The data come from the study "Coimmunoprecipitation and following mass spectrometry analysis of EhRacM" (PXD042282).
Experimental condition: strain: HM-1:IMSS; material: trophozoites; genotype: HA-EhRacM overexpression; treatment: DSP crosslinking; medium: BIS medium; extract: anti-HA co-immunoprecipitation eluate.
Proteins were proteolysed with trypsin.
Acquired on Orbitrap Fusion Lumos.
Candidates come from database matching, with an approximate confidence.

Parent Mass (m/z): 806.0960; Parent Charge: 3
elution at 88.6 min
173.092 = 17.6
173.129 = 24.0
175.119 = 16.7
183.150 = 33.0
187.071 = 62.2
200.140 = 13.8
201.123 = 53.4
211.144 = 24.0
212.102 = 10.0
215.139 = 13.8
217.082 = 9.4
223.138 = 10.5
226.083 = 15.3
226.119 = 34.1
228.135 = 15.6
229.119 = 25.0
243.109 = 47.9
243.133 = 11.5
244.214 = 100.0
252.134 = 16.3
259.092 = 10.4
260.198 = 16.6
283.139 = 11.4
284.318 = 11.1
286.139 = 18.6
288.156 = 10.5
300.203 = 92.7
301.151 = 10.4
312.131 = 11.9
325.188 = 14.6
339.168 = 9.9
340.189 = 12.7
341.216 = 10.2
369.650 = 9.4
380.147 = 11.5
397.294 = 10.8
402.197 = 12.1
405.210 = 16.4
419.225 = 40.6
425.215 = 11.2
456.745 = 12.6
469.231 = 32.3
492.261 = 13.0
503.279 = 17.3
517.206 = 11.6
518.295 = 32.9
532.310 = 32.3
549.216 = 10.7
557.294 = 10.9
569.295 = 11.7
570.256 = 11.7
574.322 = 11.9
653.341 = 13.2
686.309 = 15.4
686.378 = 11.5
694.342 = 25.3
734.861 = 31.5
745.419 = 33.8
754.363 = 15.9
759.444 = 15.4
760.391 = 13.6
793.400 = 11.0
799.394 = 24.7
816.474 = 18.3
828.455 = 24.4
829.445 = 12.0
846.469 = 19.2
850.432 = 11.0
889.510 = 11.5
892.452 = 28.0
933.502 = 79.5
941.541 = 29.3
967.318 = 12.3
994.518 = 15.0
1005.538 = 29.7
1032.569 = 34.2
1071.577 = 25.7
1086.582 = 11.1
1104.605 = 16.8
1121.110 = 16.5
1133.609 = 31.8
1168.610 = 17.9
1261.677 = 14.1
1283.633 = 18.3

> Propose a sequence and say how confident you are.
NQSIENIIATAQTVSSNIIGSQK
Probability: 0.99

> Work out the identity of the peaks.
y4 419.23, y5 532.31, y7 759.44, y8 846.47, y9 933.50, y10 1032.57, y11 1133.61, y12 1261.68, b2 243.11, b6 686.31, b7 799.39, y3-NH3++ 173.09, y4-NH3 402.20, y8-H2O 828.46, y8-NH3 829.45, b2-NH3 226.08, b3-H2O 312.13, b4-H2O 425.22, int(TAQ-H2O) 283.14, int(TVS) 288.16, int(TAQ) 301.15, int(NII) 341.22